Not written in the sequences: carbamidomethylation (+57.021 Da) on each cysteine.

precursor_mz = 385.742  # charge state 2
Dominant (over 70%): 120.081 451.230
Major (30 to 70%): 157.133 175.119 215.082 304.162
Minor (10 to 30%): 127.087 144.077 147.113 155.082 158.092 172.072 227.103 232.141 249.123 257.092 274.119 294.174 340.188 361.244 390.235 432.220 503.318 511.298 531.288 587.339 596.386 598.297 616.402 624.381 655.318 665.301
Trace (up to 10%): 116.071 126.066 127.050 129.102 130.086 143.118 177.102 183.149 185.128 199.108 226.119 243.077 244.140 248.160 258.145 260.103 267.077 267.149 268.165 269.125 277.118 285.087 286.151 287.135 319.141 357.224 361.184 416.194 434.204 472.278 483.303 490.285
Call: GPLLGSVK 90%
Molecular formula: C35H63N9O10; Theoretical neutral mass: 769.4698 Da; Backbone bonds with an ion: 4 of 7; Organism: Mycobacterium tuberculosis; Neutral mass: 769.469 Da
Ions assigned:
mz,ion
127.087,a2+
129.102,y1-H2O+
130.086,y1-NH3+
147.113,y1+
155.082,b2+
268.165,b3+
390.235,y4+
503.318,y5+
616.402,y6+
Looks chimeric with: SRLPGIVAEGR, 3+, precursor 385.56. Ions: y1+ 175.119, y2+ 232.141, b2+ 244.140, b3+ 357.224, y3+ 361.184, y4+ 432.220, b5+ 511.298, y5+ 531.288, b6+ 624.381

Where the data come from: The origin of the sample is Mycobacterium tuberculosis H37Rv. Proteolysis: trypsin. Recorded on Orbitrap Eclipse.